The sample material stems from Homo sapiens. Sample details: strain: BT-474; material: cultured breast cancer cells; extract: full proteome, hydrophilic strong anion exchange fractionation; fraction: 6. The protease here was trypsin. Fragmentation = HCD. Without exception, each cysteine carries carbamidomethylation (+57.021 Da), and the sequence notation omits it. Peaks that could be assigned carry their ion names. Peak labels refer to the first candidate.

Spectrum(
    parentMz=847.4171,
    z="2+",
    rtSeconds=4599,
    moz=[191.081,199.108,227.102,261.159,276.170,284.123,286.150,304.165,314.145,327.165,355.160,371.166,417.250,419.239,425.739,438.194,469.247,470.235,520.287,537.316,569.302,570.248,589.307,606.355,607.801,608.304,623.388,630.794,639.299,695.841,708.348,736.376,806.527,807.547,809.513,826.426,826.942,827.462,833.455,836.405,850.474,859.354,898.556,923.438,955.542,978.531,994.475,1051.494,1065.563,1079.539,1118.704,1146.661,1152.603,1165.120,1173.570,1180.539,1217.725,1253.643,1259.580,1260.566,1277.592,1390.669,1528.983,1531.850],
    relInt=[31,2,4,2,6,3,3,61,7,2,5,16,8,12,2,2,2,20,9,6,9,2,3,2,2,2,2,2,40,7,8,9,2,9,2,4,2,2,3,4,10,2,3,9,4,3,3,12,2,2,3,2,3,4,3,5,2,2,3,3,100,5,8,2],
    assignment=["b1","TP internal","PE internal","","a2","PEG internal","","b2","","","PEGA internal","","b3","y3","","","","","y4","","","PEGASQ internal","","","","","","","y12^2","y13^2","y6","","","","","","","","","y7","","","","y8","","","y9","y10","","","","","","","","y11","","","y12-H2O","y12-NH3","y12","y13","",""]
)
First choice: [Carbamyl]-FILPEGASQGMTPFR [0.99]
PTMs: carbamylation on the N-terminus
Chemical formula: C76H116N20O22S
Precursor mass error: -5.7 ppm
Explained intensity: 67%
Backbone bonds with an ion: 11 of 14
From protein: Microtubule-actin cross-linking factor 1, isoforms 6/7 (MACF1, O94854)
Location: 3329-3343
Stretches of unproven order: G10-M11, P13-R15